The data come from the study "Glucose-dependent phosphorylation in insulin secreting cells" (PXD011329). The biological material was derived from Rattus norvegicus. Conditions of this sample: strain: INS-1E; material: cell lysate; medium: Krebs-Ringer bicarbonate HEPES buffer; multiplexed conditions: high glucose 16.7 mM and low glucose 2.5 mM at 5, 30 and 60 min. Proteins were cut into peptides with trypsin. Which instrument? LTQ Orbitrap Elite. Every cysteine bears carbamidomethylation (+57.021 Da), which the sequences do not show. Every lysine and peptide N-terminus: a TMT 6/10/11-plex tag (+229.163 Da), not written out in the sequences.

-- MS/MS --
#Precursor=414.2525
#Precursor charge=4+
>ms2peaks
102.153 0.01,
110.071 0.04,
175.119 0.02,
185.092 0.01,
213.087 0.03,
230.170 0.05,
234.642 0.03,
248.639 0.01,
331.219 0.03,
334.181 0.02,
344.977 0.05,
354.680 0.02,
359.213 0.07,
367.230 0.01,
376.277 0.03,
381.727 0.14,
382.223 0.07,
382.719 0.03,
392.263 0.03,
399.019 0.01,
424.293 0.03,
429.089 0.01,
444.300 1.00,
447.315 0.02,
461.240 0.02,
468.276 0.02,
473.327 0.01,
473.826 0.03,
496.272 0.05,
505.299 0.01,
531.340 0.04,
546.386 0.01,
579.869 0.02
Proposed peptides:
* EHPDVNKK | almost certain, 99%
Formula: C65[13C]12H127N16[15N]3O20
Calculated mass: 1652.9818 Da
Cleavages seen: 7 of 7
Source protein: E3 ubiquitin-protein ligase UBR4 (Ubr4, Q2TL32)
Position in protein: 4784-4791
Observed mass: 1652.981 Da
Residues whose order the peaks leave open: none
Labelled peaks: b1 = 359.213, b2 = 496.272, whole tag = 230.170, imm. H = 110.071, y5^2 = 531.340, y4^2 = 473.826, y3^2 = 424.293, y1 = 376.277, a1 = 331.219, a2 = 468.276, y6^2 = 579.869, b4^2 = 354.680, b6^2 = 461.240, b2^2 = 248.639